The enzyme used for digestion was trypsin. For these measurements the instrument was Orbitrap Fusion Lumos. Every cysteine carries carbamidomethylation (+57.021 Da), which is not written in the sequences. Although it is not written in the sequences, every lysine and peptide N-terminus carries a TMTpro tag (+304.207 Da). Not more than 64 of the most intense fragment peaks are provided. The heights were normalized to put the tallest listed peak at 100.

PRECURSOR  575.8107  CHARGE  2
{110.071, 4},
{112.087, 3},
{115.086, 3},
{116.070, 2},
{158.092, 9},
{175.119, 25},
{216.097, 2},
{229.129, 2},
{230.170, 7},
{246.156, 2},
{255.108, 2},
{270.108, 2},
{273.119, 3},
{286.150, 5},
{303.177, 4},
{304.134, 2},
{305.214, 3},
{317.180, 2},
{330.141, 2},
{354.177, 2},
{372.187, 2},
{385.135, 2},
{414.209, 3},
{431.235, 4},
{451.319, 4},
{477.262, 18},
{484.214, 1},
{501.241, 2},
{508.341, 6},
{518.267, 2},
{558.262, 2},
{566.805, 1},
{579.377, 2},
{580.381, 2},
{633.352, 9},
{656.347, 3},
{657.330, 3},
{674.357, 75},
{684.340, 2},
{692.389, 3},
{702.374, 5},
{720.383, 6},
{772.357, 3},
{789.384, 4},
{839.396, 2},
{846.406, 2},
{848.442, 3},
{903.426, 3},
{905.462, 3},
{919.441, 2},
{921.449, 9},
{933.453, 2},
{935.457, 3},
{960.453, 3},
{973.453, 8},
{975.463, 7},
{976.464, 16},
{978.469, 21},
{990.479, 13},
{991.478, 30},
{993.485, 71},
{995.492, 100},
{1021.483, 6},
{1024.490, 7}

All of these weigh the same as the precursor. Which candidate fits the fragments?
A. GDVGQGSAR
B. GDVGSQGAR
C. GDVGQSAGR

GDVGSQGAR, labeled B.

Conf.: very strong, 99%
Peak annotations: [(175.119, "y1"), (246.156, "y2"), (303.177, "y3"), (431.235, "y4"), (518.267, "y5"), (674.357, "y7"), (789.384, "y8"), (477.262, "b2"), (633.352, "b4"), (720.383, "b5"), (848.442, "b6"), (905.462, "b7"), (158.092, "y1-17"), (229.129, "y2-17"), (286.150, "y3-17"), (414.209, "y4-17"), (501.241, "y5-17"), (558.262, "y6-17"), (656.347, "y7-18"), (657.330, "y7-17"), (772.357, "y8-17"), (702.374, "b5-18"), (692.389, "a5"), (566.805, "parent-18^2"), (255.108, "int. GSQ-18"), (273.119, "int. GSQ"), (330.141, "int. GSQG"), (372.187, "int. VGSQ"), (112.087, "Imm-R-17"), (305.214, "cleaved tag")]